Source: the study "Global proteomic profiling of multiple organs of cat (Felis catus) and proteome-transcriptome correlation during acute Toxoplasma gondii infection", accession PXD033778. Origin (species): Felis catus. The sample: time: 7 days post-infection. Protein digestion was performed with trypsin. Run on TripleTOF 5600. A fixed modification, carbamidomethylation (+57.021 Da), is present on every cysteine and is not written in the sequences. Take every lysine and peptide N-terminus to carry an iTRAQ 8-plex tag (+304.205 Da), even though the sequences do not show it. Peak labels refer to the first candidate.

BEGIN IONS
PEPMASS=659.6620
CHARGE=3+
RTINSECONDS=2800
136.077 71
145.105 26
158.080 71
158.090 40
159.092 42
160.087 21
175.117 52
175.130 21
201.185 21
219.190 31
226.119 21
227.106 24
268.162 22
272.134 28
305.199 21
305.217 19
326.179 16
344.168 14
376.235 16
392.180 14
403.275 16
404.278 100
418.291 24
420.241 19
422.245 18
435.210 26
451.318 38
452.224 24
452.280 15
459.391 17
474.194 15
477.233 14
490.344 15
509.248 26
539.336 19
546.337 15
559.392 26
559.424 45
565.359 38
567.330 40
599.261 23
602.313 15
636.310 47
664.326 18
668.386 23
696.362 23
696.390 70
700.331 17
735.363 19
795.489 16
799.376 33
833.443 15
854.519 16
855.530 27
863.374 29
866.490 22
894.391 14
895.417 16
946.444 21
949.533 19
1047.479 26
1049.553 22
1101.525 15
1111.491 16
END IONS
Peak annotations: imm. Y at 136.077, y1-NH3 at 158.090, y1 at 175.117, y2-NH3 at 272.134, internal YEV at 392.180, b1 at 404.278, y3 at 452.224, y4 at 599.261, y5-CH4SO at 636.310, a3 at 668.386, b3 at 696.390, y6-CH4SO at 799.376, y6 at 863.374, b5 at 866.490, y7-CH4SO at 946.444, b6-H2O at 949.533, y8 at 1111.491
Call: VYEVATFYTM[Oxidation]YNR
Estimated probability: 99%
Elemental formula: C84[13C]7H133N20[15N]O26S
Calculated monoisotopic mass: 1975.9657 Da
Backbone bonds with an ion: 7 of 12
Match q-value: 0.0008
From protein: NADH dehydrogenase [ubiquinone] flavoprotein 2, mitochondrial (NDUFV2, A0ABI7W9K3)
Organism: Felis catus
Neutral mass: 1975.964 Da
Order not shown by the fragments: Y2-E3, V4-A5, T6-F7, Y8-T9, Y11-N12